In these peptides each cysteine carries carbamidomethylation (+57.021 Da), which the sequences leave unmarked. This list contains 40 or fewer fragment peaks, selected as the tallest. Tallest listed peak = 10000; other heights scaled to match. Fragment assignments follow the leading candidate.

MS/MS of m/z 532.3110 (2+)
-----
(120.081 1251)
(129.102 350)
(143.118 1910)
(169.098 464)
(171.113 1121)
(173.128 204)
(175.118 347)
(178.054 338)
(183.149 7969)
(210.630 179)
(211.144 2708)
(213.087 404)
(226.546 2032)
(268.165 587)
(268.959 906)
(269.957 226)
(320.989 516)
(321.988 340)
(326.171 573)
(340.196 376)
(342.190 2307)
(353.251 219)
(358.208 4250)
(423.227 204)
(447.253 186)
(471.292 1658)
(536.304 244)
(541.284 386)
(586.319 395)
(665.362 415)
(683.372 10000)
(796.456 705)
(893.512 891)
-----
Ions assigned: 683.372 y7, 183.149 internal PI-CO, 358.208 y4, 211.144 internal PI, 342.190 y7++, 143.118 a2, 471.292 y5, 171.113 b2, 893.512 y9, 796.456 y8, 268.165 b3, 326.171 internal IPD, 169.098 internal AP, 665.362 y7-H2O, 213.087 internal PD, 586.319 y6, 340.196 y4-H2O, 129.102 y1-H2O, 536.304 internal PIPDL, 423.227 internal PIPD
ID: VAPIPDLPGGK, probability 99%
PTMs: none; Formula: C49H82N12O14; Calculated monoisotopic mass: 1062.6073 Da; Mass error: +0.1 ppm; Bonds covered: 6 of 10; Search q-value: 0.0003; Protein match: Maltose ABC transporter substrate-binding protein (CBS1_02385, A0ABX5QQG3); Location: 264-274; Organism: Fervidobacterium changbaicum; Order not fixed by the main ion series: V1-A2, P8-K11

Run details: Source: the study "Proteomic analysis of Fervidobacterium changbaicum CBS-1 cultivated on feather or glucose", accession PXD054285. The sample is from Fervidobacterium changbaicum. The sample: strain: CBS-1; genome: CP026721. Enzyme: trypsin. Acquisition instrument: Orbitrap Exploris 480.